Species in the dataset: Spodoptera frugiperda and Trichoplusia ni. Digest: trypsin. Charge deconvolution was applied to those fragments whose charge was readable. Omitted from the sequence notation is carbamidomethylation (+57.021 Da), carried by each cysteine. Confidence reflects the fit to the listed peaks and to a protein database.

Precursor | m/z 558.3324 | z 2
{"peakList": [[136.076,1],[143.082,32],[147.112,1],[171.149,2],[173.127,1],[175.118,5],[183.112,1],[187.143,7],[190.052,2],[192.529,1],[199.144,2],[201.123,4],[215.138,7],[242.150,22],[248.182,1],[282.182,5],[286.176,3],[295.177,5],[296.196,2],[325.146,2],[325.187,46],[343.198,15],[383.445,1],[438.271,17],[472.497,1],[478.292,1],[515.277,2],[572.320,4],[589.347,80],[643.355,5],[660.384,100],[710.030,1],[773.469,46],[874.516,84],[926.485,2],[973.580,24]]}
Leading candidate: [+43.0058]-VVTIAPGLFR, probability 0.90
Chemical formula: C52H86N14O13; Calculated mass: 1114.6499 Da; Precursor mass error: +0.3 ppm; Explained intensity: 96%; Backbone bonds with an ion: 6 of 9; Measured neutral mass: 1114.650 Da; Order taken from the database: P6-F9
Identified fragments: 143.082 = b1, 173.127 = int. VT-CO, 175.118 = y1, 183.112 = int. VT-H2O, 187.143 = int. TI-CO, 201.123 = int. VT, 215.138 = int. TI, 242.150 = b2, 282.182 = int. IAP, 286.176 = int. TIA, 295.177 = y5^2+, 325.187 = b3-H2O, 343.198 = b3, 438.271 = b4-H2O, 478.292 = y9-H2O^2+, 572.320 = y5-NH3, 589.347 = y5, 643.355 = y6-NH3, 660.384 = y6, 773.469 = y7, 874.516 = y8, 973.580 = y9